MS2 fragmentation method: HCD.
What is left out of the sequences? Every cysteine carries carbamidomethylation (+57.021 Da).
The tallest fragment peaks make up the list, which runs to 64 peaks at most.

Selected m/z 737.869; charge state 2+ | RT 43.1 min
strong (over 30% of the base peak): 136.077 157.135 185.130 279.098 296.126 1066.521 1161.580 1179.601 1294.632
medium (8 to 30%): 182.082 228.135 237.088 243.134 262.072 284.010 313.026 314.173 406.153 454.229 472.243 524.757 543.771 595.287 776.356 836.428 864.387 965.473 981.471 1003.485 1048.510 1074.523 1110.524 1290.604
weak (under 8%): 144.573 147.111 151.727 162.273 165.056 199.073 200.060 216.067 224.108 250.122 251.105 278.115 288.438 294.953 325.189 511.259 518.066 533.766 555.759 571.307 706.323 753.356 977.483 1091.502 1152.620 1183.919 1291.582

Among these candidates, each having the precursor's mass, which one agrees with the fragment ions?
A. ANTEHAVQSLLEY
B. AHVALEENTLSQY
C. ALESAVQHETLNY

Option: C; peptide: ALESAVQHETLNY.

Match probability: 99%
Fragment matches:
imm(Y)	136.077
a2	157.135
y1	182.082
b2	185.130
internal VQ	228.135
internal LE	243.134
y2-H2O	278.115
y2-NH3	279.098
y2	296.126
b3	314.173
b5-H2O	454.229
b5	472.243
b10-H2O++	524.757
b10++	533.766
b6	571.307
y6	776.356
b8	836.428
b9	965.473
y8	1003.485
b10-H2O	1048.510
b10	1066.521
y9	1074.523
b11-H2O	1161.580
b11	1179.601
y11	1290.604